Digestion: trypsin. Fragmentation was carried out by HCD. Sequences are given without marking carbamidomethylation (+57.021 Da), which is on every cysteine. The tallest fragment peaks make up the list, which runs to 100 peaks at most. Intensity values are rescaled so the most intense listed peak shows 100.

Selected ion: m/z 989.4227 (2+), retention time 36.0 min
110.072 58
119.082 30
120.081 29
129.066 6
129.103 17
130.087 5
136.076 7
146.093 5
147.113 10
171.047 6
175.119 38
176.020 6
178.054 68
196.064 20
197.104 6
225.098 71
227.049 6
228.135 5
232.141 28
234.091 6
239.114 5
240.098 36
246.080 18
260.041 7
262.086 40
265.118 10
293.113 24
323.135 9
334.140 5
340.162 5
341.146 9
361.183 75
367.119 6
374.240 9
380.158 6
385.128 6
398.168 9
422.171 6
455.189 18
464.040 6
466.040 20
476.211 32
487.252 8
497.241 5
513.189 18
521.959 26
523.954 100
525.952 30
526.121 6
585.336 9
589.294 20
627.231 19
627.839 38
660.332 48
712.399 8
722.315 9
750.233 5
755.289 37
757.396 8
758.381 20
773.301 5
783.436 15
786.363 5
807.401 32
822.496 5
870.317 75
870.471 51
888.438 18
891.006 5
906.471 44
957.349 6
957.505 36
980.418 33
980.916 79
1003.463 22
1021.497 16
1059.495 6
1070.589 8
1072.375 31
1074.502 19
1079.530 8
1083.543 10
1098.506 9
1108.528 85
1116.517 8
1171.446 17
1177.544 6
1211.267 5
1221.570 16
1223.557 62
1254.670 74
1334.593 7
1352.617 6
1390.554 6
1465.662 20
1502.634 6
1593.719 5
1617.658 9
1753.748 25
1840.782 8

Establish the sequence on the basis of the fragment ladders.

The precursor has m/z 989.4227 and charge 2+, which gives a neutral mass of 1976.831 Da.

y series, C-terminal residue first, counted from water plus a proton (19.018):
y1 175.119: +156.101 = R
y2 232.141: +57.022 = G
y3 361.183: +129.042 = E
y4 476.211: +115.028 = D
y5 589.294: +113.083 = L/I
y6 660.332: +71.038 = A
y7 807.401: +147.069 = F
y8 906.471: +99.070 = V
y9 1021.497: +115.026 = D
y10 1108.528: +87.031 = S
y11 1223.557: +115.029 = a mass that would fit D
y13 1465.662: +242.105 = a gap (could be N + Q, in either order)
y14 1593.719: +128.057 = Q
y15 1753.748: +160.029 = C(+57.02)
y16 1840.782: +87.034 = S
Delta (MH+ - last y): 137.06 = H

The b ions, taken from the N-terminus, build up from a proton (1.007):
b2 225.098: +224.091 = a gap (could be H + S, in either order)
b3 385.128: +160.030 = C(+57.02)
b4 513.189: +128.061 = Q
b5 627.231: +114.042 = N
b6 755.289: +128.058 = Q
b7 870.317: +115.028 = a mass that would fit D
b8 957.349: +87.032 = S
b9 1072.375: +115.026 = D
b10 1171.446: +99.071 = V
b? 1502.634: +331.188 = a stretch of undetermined residues
b? 1617.658: +115.024 = D
From the last b ion to the whole peptide (MH+ - H2O): 342.17 = a gap (could be R + W, in either order)

These singly charged ions give only part of the sequence: HSCQNQ<gap 115.028>SDVFALDEGR. Leu and Ile weigh the same, so both are written L.

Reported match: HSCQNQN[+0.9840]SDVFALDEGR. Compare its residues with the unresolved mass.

- N[+0.9840]: calculated 115.027, observed 115.028
Its calculated mass is 1976.828 Da, and the precursor gives 1976.831.

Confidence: 99%
Annotated peaks:
- imm. H, 110.07
- imm. F, 120.08
- y1, 175.12
- a2, 197.10
- b2, 225.10
- y2, 232.14
- y3, 361.18
- b3-18, 367.12
- b3, 385.13
- y4, 476.21
- b4, 513.19
- y5, 589.29
- b5, 627.23
- y6, 660.33
- b6, 755.29
- y7, 807.40
- b7, 870.32
- y8, 906.47
- b8, 957.35
- parent-18(2+), 980.42
- parent-17(2+), 980.92
- y9, 1021.50
- b9, 1072.38
- y10, 1108.53
- b10, 1171.45
- y11, 1223.56
- y12-17, 1334.59
- y13, 1465.66
- b13, 1502.63
- y14, 1593.72
- b14, 1617.66
- y15, 1753.75
- y16, 1840.78